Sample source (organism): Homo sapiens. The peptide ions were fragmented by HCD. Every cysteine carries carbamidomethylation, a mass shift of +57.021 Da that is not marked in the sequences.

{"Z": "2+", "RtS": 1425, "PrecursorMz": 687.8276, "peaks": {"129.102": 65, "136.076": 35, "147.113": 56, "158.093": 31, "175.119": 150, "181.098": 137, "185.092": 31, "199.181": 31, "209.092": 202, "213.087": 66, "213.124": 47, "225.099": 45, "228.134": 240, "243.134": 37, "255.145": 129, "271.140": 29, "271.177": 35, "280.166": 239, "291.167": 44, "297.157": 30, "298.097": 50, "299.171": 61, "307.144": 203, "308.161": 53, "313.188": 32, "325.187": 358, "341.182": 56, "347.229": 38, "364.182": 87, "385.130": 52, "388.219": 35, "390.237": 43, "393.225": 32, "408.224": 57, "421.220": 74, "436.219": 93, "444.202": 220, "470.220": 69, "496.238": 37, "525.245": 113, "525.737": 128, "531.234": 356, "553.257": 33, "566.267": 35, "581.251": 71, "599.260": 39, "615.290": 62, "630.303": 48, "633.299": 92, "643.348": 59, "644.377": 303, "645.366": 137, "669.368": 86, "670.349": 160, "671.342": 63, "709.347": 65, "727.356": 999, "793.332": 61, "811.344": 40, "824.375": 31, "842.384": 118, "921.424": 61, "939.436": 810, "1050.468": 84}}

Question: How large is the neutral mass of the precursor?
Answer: The m/z less the proton mass (1.00728), all multiplied by 2, is 1373.641 Da.

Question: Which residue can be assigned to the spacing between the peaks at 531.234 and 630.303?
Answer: Difference 99.069, in line with valine (V) (residue mass 99.068).

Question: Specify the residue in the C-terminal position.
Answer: It is lysine (K).

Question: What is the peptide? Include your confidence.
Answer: (-17.03)-QPVQPDPVSHCK, 99%

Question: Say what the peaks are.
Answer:
ion	m/z
y6	727.356
y8	939.436
internal-PVQ	325.187
y4	531.234
internal-VQ	228.134
a3	280.166
y3	444.202
y2	307.144
b2	209.092
a2	181.098
y9-17(2+)	525.737
y7	842.384
y9-18(2+)	525.245
b4	436.219
internal-PDPVSH	633.299
y6(2+)	364.182
y9-17	1050.468
internal-PVSH	421.220
internal-PVSHC	581.251
y8(2+)	470.220
internal-PD	213.087
y6-18	709.347
y1-18	129.102
y8-18	921.424
a4	408.224
y1	147.113
b3	308.161
internal-SHC	385.130
internal-HC	298.097
y5	630.303
internal-SH	225.099
internal-PDPVS	496.238
internal-PD-28	185.092
y7-18	824.375

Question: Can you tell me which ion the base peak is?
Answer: Peak m/z 727.356 -> y6: the last 6 residues (PVSHCK), charge 1+.

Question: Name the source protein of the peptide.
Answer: Integrin beta-1 (ITGB1, P05556), residues 681 to 692.

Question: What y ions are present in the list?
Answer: y1, y2, y3, y4, y5, y6, y7 and y8.

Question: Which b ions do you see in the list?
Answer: b2, b3 and b4.